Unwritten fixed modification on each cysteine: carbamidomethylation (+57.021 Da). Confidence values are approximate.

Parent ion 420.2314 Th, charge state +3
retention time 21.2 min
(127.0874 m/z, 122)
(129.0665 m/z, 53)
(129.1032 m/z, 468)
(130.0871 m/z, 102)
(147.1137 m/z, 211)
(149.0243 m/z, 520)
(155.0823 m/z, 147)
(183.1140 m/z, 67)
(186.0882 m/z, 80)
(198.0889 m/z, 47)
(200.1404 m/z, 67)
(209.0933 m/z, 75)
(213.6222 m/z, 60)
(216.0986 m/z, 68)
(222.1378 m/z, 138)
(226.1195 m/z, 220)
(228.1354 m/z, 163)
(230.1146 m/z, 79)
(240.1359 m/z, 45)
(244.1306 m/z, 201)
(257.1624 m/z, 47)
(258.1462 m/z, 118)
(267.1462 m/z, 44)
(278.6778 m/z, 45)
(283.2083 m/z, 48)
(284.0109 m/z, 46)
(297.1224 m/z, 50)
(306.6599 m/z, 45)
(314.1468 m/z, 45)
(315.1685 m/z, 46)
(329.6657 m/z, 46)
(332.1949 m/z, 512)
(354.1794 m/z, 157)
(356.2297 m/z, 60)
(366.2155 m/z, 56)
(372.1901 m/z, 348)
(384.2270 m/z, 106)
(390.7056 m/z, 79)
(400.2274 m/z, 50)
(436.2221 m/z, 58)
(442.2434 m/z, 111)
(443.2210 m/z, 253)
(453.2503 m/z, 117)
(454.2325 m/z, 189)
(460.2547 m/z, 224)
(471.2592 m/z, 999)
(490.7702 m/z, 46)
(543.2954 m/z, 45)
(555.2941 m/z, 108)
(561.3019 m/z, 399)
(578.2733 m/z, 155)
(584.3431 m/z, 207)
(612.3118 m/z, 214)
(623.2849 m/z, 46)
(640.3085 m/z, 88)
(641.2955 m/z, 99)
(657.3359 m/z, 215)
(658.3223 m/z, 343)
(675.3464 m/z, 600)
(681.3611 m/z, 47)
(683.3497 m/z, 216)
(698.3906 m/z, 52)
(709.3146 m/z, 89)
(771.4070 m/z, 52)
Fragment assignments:
- 147.1137: y(1) +K
- 332.1949: y(3) +GQ
- 460.2547: y(4) +Q
- 561.3019: y(5) +T
- 675.3464: y(6) +N
- 244.1306: b(2) +DK
- 372.1901: b(3) +Q
- 471.2592: b(4) +V
- 584.3431: b(5) +L
- 698.3906: b(6) +N
- 129.1032: y(1)-18
- 130.0871: y(1)-17
- 257.1624: y(2)-18
- 258.1462: y(2)-17
- 315.1685: y(3)-17
- 442.2434: y(4)-18
- 543.2954: y(5)-18
- 657.3359: y(6)-18
- 658.3223: y(6)-17
- 329.6657: y(6)-17^2
- 771.4070: y(7)-17
- 226.1195: b(2)-18
- 354.1794: b(3)-18
- 453.2503: b(4)-18
- 454.2325: b(4)-17
- 681.3611: b(6)-17
- 186.0882: QG internal
- 198.0889: NT-18 internal
- 200.1404: QV-28 internal
- 216.0986: NT internal
- 228.1354: QV internal
- 230.1146: TQ internal
- 314.1468: QGQ internal
- 356.2297: KQV internal
Match: DKQVLNTQGQK, probability 0.99
Modified residues: none; Explained intensity: 68%; From protein: Rho GTPase-activating protein 7 (DLC1, Q96QB1); Residues: 124-134; Taxon: Homo sapiens

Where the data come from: Sample organism: Homo sapiens. Fragmentation technique: HCD.